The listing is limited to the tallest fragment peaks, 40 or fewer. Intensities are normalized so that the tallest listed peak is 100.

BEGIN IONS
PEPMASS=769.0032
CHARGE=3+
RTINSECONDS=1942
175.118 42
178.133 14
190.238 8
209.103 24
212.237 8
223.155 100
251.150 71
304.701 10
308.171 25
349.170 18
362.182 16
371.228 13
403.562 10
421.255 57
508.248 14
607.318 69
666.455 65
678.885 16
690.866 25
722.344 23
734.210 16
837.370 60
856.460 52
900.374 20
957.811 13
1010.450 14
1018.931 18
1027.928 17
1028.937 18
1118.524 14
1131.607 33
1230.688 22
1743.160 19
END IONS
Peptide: HIEQSDQGC(cam)GGGGGKDN(deam)ADVFR (good)
PTMs: carbamidomethylation on C9 and deamidation on N17; Chemical formula: C92H141N31O37S; Theoretical neutral mass: 2303.9825 Da; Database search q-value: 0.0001; From protein: Complement C5 isoform X1 (c5, A0A1S3PRG9); Species: Salmo salar
Labelled peaks:
y1	175.12
a2	223.16
b2	251.15
b3-H2O	362.18
y3	421.26
b4	508.25
y5	607.32
y6	722.34
y7	837.37
y20²⁺	1027.93
y11-H2O	1118.52

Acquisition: The sample material stems from Salmo salar. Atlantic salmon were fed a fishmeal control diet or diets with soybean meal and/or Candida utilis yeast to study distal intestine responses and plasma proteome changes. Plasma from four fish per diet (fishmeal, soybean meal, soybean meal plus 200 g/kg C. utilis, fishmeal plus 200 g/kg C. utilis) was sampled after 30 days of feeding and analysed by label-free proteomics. The sample: material: blood plasma. Protein digestion was performed with trypsin. Data were collected on Q Exactive.